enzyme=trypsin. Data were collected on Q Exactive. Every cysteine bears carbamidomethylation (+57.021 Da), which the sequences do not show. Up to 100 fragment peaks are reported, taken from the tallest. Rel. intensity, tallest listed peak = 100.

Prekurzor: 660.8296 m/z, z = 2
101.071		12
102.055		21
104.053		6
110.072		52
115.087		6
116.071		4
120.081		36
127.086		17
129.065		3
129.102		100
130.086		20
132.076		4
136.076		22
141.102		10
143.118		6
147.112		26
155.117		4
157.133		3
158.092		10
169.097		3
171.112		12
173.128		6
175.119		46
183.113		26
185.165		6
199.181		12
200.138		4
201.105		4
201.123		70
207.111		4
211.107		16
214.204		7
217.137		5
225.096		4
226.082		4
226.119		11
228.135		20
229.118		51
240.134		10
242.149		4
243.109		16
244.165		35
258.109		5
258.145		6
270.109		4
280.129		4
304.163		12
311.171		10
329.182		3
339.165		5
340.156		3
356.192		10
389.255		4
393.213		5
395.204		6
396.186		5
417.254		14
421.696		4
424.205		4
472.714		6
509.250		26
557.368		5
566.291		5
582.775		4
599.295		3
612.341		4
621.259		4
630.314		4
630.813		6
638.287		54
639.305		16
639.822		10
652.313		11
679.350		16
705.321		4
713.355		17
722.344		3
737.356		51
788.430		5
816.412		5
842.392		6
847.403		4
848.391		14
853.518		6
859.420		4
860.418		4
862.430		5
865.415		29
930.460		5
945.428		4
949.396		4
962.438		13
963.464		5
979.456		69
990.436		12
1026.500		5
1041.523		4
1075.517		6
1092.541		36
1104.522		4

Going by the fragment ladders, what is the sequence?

Precursor at m/z 660.8296 and 2+, hence neutral mass 1319.645 Da.

y fragments, read from the C-terminus, starting with one water and one proton (19.018):
y1 175.119: +156.101 = R
y3 395.204: +220.085 = a gap, perhaps G + Y
y4 509.250: +114.046 = N
y5 638.287: +129.037 = E
y6 737.356: +99.069 = V
y7 865.415: +128.059 = Q
y8 979.456: +114.041 = N
y9 1092.541: +113.085 = L/I
Taking the last y ion from MH+ leaves 228.11 = a gap, perhaps D + L/I, or E + V, or M + P

So far the sequence reads [228.11]LNQVEN[220.085]R, with masses in place of the unread parts. Any L could be I.

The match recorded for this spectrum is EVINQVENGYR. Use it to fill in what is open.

- EV: calculated 228.111, observed 228.11
- GY: calculated 220.085, observed 220.085
Its calculated mass is 1319.647 Da, and the precursor gives 1319.645.

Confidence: 99%
Assignments:
ion	m/z
y1	175.119
y3	395.204
y4	509.250
y5	638.287
y6	737.356
y7	865.415
y8	979.456
y9	1092.541
b2	229.118
y1-NH3	158.092
y5-NH3	621.259
y7-H2O	847.403
y7-NH3	848.391
y7-H2O++	424.205
y8-NH3	962.438
y9-NH3	1075.517
b2-H2O	211.107
b5-H2O	566.291
a1	102.055
a2	201.123
precursor-NH3++	652.313
internal IN-CO	200.138
internal IN	228.135
internal NQ	243.109
internal INQ	356.192
Imm-Q	101.071
Imm-Y	136.076